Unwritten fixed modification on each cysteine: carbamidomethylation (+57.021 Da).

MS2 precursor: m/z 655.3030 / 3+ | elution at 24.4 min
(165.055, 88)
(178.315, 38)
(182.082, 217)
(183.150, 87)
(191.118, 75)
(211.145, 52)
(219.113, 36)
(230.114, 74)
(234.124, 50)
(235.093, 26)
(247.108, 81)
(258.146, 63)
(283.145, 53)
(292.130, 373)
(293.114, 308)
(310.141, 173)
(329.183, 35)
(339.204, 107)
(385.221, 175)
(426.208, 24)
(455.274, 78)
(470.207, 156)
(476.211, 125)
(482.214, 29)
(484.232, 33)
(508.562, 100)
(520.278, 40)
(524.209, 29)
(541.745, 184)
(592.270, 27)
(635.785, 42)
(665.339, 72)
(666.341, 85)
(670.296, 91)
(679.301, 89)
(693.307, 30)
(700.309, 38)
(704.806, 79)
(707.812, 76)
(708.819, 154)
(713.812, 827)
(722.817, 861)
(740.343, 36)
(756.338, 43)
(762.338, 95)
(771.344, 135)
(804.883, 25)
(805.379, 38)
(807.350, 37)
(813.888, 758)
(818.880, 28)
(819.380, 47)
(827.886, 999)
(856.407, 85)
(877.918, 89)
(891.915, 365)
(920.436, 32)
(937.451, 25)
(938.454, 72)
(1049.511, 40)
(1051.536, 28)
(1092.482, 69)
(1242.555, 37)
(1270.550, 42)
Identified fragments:
* 182.082 = y1
* 183.150 = internal PI-CO
* 211.145 = internal PI
* 292.130 = y2-H2O
* 293.114 = y2-NH3
* 310.141 = y2
* 339.204 = internal PIQ
* 385.221 = b3
* 484.232 = b7²⁺
* 520.278 = y4
* 541.745 = b8²⁺
* 592.270 = b9²⁺
* 635.785 = b10²⁺
* 670.296 = b11-H2O²⁺
* 679.301 = b11²⁺
* 713.812 = b12-H2O²⁺
* 722.817 = b12²⁺
* 762.338 = b13-H2O²⁺
* 771.344 = b13²⁺
* 818.880 = b14-H2O²⁺
* 819.380 = b14-NH3²⁺
* 827.886 = b14²⁺
* 891.915 = b15²⁺
Top hit: RLDCRHEN[Deamidated]TSSSPIQY
Match probability: 99%
Other contenders: none found
Modified residues: deamidation on N8
Chemical formula: C80H126N26O30S
Theoretical neutral mass: 1962.8854 Da
Backbone bonds with an ion: 10 of 15
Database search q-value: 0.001
Protein match: Thy-1 membrane glycoprotein (THY1, P04216)
Species: Homo sapiens
Observed mass: 1962.887 Da
Residues the ladder does not order: R1-D3, C4-E7

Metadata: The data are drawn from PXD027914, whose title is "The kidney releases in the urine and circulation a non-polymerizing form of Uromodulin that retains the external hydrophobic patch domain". The sample was taken from Homo sapiens. Sample details: method: Orbitrap Fusion Lumos, chymotrypsin digest, EThcD. Enzyme used for proteolysis: chymotrypsin. Fragmentation method: HCD.